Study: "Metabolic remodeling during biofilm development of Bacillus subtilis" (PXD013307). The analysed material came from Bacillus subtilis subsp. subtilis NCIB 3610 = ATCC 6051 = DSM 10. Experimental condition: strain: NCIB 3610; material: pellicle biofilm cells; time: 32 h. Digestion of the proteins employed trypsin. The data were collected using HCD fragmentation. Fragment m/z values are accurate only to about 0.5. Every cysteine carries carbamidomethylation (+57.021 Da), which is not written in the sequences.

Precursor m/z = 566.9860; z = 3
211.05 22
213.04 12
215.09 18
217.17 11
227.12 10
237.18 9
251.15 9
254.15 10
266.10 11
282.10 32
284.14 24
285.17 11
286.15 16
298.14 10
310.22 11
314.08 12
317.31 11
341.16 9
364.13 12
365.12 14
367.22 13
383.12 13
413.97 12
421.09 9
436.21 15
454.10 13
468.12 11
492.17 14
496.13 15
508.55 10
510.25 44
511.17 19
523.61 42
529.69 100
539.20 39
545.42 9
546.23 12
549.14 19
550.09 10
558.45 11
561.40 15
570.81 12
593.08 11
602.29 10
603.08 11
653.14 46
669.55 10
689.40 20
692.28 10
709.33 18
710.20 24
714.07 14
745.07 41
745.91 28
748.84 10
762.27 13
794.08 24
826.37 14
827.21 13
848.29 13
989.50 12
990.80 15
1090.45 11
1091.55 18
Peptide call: LPAITLTYSTKPEHK
Confidence: near certain
Mods: none
Chemical formula: C78H127N19O23
Calculated mass: 1697.9352 Da
Error: +0.6 ppm
Protein: Dipeptide-binding protein DppE (dppE, P26906)
Protein's organism: Bacillus subtilis
Neutral mass: 1697.936 Da
Order not fixed by the main ion series: S9-K11, P12-E13, H14-K15
Fragment matches:
284.14  y2
510.25  y4
826.37  y7
413.97  y7^2
989.50  y8
1090.45  y9
602.29  y10^2
653.14  y11^2
709.33  y12^2
745.07  y13^2
529.69  y14^3
211.05  b2
282.10  b3
496.13  b5
266.10  y2-H2O
492.17  y4-H2O
254.15  a3
511.17  y4 isotope